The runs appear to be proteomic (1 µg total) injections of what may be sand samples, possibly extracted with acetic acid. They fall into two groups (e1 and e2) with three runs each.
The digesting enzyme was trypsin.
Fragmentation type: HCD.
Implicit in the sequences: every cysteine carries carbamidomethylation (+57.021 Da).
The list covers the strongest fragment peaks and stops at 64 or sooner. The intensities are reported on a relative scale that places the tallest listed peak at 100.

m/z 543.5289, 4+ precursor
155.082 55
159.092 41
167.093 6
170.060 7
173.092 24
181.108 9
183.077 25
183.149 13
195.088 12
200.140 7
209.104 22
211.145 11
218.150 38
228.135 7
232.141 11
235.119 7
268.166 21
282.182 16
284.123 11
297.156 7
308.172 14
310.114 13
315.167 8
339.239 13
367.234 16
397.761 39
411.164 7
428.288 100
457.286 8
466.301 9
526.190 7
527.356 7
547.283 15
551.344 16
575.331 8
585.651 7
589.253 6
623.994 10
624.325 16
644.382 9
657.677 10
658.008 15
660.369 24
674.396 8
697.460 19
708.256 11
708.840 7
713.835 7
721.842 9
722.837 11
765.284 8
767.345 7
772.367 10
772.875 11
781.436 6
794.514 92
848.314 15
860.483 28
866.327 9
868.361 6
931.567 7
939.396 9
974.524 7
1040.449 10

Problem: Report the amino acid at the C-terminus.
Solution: Lysine, symbol K.

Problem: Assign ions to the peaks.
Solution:
218.150: y2 +AK
428.288: y4 +PL
527.356: y5 +V
697.460: y7 +GL
794.514: y8 +P
397.761: y8++
931.567: y9 +H
551.344: y11++ +VA
644.382: y12++ +W
585.651: y17+++
623.994: y18+++ +D
657.677: y19+++ +T
200.140: y2-H2O
183.077: b2-H2O
284.123: b3-H2O
708.256: b7-H2O
765.284: b8-H2O
866.327: b9-H2O
173.092: a2
155.082: int(PG)
167.093: int(GH-CO)
181.108: int(AH-CO)
183.149: int(PL-CO)
195.088: int(GH)
209.104: int(AH)
211.145: int(PL)
235.119: int(HP)
268.166: int(PGL)
282.182: int(PLA)
308.172: int(VAH)
310.114: int(DGH)
367.234: int(PGLV)
411.164: int(TDGH)
159.092: imm(W)
624.325: y18+++ 13C
658.008: y19+++ 13C

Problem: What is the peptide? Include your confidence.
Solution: EATDGHDGTWVAHPGLVPLAK
Assignment confidence: 99%
Likely also present: INSLLSIDGR/2 at m/z 544.31, with b2 228.135, y2 232.141, b3 315.167, y5 547.283, y6 660.369, y8 860.483, y9 974.524